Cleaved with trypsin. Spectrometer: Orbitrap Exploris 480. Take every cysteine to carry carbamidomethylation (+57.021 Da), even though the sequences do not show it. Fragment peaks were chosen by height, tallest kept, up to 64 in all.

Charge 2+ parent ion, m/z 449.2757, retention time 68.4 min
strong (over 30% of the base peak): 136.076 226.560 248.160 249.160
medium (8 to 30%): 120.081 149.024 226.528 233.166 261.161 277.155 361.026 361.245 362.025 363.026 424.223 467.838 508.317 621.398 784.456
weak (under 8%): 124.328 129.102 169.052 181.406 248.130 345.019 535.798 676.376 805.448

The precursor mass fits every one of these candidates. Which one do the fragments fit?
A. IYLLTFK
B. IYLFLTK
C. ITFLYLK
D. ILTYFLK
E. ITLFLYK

Answer: B (IYLFLTK). The b and y ions that match come to 4 for A, 6 for B, 1 for C, 1 for D and 1 for E.

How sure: near certain, 99%
Fragment ions:
248.160 y2
361.245 y3
508.317 y4
621.398 y5
784.456 y6
277.155 b2
129.102 y1-H2O
249.160 a2
233.166 int(LF-CO)
261.161 int(LF)
424.223 int(YLF)
120.081 Imm-F
136.076 Imm-Y